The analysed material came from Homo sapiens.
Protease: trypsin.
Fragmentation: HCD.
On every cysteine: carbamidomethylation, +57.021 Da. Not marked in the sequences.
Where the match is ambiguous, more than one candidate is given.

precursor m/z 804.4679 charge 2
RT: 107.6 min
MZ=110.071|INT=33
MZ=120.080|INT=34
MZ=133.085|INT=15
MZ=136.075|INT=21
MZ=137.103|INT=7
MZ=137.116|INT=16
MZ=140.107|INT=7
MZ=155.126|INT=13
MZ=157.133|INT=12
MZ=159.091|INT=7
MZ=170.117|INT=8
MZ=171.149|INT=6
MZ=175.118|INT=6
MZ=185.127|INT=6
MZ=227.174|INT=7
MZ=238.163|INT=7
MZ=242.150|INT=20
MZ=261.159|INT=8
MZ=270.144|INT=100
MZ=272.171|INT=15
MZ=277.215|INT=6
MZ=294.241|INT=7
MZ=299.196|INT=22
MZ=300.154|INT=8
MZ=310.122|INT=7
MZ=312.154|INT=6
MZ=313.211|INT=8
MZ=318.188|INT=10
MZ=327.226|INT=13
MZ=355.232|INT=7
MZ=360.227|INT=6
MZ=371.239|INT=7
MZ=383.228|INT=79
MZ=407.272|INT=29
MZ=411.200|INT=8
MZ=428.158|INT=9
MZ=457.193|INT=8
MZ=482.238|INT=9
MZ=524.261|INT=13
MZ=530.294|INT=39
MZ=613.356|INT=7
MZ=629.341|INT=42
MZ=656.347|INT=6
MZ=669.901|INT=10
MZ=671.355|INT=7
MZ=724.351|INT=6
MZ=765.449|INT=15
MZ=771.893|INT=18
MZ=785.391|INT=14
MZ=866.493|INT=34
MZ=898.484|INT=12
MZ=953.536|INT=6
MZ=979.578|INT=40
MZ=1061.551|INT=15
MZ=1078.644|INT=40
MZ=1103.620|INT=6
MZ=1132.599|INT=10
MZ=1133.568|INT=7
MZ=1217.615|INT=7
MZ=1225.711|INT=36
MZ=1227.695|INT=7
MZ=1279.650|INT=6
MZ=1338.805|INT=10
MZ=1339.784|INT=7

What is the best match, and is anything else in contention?
[Acetyl]-NILFVITKLDVYK
Match confidence: 0.99

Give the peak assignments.
120.080 imm(F) | 136.075 imm(Y) | 227.174 internal IL | 242.150 a2 | 261.159 internal LF | 270.144 b2 | 355.232 a3 | 360.227 internal LFV | 383.228 b3 | 530.294 b4 | 613.356 y10²⁺ | 669.901 y11²⁺ | 765.449 y6 | 866.493 y7 | 979.578 y8 | 1078.644 y9 | 1225.711 y10 | 1338.805 y11

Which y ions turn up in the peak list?
y6, y7, y8, y9, y10 and y11.

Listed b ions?
b2, b3 and b4.